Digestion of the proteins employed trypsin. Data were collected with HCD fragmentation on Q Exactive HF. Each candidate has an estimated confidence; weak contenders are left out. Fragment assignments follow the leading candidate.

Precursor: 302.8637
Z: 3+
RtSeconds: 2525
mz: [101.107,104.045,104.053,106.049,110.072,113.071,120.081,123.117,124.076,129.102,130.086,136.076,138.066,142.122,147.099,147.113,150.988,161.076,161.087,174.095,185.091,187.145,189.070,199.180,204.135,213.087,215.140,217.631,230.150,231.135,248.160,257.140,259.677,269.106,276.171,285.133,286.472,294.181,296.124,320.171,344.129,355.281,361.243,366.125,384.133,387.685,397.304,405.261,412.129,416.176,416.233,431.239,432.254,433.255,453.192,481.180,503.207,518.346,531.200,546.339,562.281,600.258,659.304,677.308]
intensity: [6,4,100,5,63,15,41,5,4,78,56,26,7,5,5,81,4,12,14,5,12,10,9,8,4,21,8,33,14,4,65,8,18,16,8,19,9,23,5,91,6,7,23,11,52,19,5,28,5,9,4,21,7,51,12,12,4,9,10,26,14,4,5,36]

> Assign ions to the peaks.
147.113: y_1+ +K; 248.160: y_2+ +T; 361.243: y_3+ +I; 320.171: b_2+ +YR; 433.255: b_3+ +I; 546.339: b_4+ +L; 129.102: y_1-H2O+; 130.086: y_1-NH3+; 230.150: y_2-H2O+; 231.135: y_2-NH3+; 416.233: b_3-NH3+; 405.261: a_3+; 518.346: a_4+; 101.107: imm(K); 136.076: imm(Y)

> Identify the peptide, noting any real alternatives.
YRILITK
Conf.: 99%
Probably mixed in: MPDMHFK [z=3] - 294.181: y_2+; 344.129: b_3+; 431.239: y_3+; 562.281: y_4+; 677.308: y_5+